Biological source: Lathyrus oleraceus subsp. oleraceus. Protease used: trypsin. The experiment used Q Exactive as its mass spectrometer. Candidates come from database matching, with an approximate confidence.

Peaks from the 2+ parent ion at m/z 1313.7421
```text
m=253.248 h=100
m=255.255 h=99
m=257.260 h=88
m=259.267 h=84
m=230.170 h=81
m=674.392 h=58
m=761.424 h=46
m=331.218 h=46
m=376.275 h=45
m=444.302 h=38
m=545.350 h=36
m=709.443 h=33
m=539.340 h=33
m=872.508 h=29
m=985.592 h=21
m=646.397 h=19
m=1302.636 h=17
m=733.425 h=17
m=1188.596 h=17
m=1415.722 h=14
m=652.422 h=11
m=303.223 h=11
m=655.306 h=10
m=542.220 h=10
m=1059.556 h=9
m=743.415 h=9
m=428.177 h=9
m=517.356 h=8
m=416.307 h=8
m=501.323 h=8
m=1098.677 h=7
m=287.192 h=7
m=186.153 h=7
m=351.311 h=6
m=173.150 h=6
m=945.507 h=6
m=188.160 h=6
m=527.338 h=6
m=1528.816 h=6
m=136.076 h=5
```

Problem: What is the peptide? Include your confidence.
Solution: [TMT6plex]-TLTESPSNENLLILYGLYK[TMT6plex]
Posterior probability: 0.99

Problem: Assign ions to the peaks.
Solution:
mz,ion
136.08,imm(Y)
230.17,cleaved tag
303.22,a1
331.22,b1
376.28,y1
416.31,a2
428.18,internal PSNE
444.30,b2
517.36,a3
527.34,b3-18
539.34,y2
542.22,internal PSNEN
545.35,b3
646.40,a4
652.42,y3
655.31,internal PSNENL
674.39,b4
709.44,y4
733.43,a5
743.42,b5-18
761.42,b5
872.51,y5
945.51,b7
985.59,y6
1059.56,b8
1098.68,y7
1188.60,b9
1302.64,b10
1415.72,b11
1528.82,b12

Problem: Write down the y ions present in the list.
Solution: y1, y2, y3, y4, y5, y6 and y7.